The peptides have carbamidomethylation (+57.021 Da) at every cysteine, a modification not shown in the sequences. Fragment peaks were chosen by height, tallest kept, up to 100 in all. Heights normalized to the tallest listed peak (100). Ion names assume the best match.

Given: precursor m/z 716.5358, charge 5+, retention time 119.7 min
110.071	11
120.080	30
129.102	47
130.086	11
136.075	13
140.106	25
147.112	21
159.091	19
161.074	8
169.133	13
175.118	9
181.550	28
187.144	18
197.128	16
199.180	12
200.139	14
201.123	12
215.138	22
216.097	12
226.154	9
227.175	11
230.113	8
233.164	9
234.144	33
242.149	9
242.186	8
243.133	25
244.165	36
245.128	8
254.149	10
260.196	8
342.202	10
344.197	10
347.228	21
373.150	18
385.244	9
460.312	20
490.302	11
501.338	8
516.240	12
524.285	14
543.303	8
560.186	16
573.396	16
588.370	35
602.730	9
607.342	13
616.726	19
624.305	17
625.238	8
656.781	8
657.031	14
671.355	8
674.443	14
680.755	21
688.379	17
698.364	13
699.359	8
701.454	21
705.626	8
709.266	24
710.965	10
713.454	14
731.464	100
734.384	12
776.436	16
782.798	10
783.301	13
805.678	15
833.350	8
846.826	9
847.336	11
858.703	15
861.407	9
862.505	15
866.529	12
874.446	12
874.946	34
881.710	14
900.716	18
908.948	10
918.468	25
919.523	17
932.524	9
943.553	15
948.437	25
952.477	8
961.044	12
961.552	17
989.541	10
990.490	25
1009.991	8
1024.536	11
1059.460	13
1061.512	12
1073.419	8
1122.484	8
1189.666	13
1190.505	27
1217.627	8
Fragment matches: y1 at 147.112, y2 at 234.144, y3 at 347.228, y4 at 460.312, y5 at 573.396, y6 at 674.443, y7 at 731.464, y8 at 862.505, y9 at 919.523, b8++ at 560.186, b9++ at 616.726, b10++ at 680.755, b11++ at 709.266, b12++ at 782.798, b13++ at 846.826, b17+++ at 710.965, b18++ at 1122.484, b21+++ at 805.678, y1-H2O at 129.102, y1-NH3 at 130.086, y7-H2O at 713.454, GGT internal at 216.097, GTLL internal at 385.244, immonium H at 110.071, immonium F at 120.080, b12++ 13C at 783.301, b13++ 13C at 847.336
Suggested sequence: KECEHCDCLQGFQLTHSLGGGTGSGMGTLLISK
Confidence in the match: near certain, 99%
Competing matches: -
Formula: C148H240N44O51S4; Theoretical neutral mass: 3577.6422 Da; Matched intensity: 35%; Bonds covered: 18 of 32; Protein: Tubulin beta-6 chain (TUBB6, Q9BUF5); Protein positions: 122-154; Protein's organism: Homo sapiens; Observed mass: 3577.643 Da

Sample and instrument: The study covers Escherichia coli and Homo sapiens. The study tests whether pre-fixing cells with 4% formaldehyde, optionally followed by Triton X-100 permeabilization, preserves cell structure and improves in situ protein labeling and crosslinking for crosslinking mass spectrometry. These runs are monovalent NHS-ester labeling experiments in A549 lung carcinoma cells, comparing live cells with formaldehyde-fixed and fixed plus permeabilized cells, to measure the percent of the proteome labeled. Live, formaldehyde-fixed or fixed+permeabilized A549 cells labeled with 1 mM NHS ester for 30 min, Tris-quenched, formaldehyde reversed by boiling, SP3 cleanup, trypsin digest, C18 ZipTip; nanoLC C18 50 cm, Orbitrap Eclipse DDA stepped HCD. Recorded for this sample: strain: A549; material: cells; treatment: no fixation; dose: 1 mM labeling reagent; time: 30 min labeling; medium: Ham's F-12K with 10% FBS. Enzymatic digestion was performed using trypsin. The peptide ions were fragmented by HCD; the mass spectrometer was Orbitrap Eclipse.